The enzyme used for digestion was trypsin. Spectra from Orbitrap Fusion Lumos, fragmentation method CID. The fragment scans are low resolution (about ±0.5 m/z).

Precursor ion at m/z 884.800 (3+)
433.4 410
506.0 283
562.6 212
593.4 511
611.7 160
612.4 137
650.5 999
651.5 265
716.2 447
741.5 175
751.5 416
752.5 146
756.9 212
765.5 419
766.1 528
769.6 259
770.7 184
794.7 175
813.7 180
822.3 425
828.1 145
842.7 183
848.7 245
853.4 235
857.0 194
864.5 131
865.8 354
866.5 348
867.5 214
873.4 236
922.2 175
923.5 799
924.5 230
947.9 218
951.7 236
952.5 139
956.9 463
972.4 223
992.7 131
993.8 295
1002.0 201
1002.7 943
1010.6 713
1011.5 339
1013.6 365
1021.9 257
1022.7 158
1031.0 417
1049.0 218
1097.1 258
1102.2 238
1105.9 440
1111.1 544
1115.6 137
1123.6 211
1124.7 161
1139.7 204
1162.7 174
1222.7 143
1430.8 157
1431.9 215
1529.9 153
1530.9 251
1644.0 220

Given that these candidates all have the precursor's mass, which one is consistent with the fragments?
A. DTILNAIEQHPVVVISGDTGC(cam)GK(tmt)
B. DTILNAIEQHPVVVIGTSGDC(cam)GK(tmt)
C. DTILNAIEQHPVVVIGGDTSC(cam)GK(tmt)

Option: A; peptide: DTILNAIEQHPVVVISGDTGC(cam)GK(tmt).

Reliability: 99%
Annotated peaks: 433.4 (y2+) | 506.0 (y8++) | 562.6 (y9++) | 593.4 (y3+) | 650.5 (y4+) | 651.5 (y4+ isotope) | 716.2 (b13++) | 741.5 (b7+) | 751.5 (y5+) | 752.5 (y5+ isotope) | 765.5 (b14++) | 822.3 (b15++) | 828.1 (y14++) | 865.8 (b16++) | 866.5 (y6+) | 867.5 (y6+ isotope) | 923.5 (y7+) | 924.5 (y7+ isotope) | 951.7 (b18++) | 956.9 (y16++) | 1002.0 (b19++) | 1010.6 (y8+) | 1011.5 (y8+ isotope) | 1031.0 (b20++) | 1049.0 (y18++) | 1105.9 (y19++) | 1123.6 (y9+) | 1124.7 (y9+ isotope) | 1222.7 (y10+) | 1430.8 (b13+) | 1529.9 (b14+)